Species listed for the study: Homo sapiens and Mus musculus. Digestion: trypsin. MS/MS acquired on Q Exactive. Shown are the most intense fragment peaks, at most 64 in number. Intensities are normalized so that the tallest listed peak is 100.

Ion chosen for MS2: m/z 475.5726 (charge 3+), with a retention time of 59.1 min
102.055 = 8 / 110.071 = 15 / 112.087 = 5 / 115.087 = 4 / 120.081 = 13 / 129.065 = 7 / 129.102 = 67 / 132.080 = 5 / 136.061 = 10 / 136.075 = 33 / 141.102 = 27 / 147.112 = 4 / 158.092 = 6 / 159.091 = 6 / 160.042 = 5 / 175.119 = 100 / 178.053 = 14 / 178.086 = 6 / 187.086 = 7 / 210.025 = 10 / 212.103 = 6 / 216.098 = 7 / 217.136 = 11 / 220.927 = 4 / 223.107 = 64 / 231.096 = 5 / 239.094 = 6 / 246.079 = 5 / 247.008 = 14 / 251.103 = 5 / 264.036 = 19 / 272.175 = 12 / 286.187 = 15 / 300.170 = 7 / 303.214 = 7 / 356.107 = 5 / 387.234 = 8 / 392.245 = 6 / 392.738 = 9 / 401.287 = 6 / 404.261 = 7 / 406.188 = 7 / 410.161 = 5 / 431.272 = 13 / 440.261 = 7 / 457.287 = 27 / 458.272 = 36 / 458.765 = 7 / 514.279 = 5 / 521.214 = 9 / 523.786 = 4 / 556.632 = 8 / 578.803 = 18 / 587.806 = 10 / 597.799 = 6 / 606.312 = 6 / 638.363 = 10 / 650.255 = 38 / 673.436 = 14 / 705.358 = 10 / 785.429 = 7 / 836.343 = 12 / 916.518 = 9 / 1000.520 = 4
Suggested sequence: SYEEDQGSKLIR (65%); else something unlisted (35%)
Observed mass: 1423.696 Da
Marked peaks:
- imm. E, 102.055
- imm. R-NH3, 112.087
- imm. Y, 136.075
- y1-NH3, 158.092
- y1, 175.119
- a2, 223.107
- b2, 251.103
- y7-H2O++, 392.245
- y7-NH3++, 392.738
- y3, 401.287
- y8++, 458.765
- y9-H2O++, 514.279
- y10-H2O++, 578.803
- y10++, 587.806
- y6, 673.436
- y8, 916.518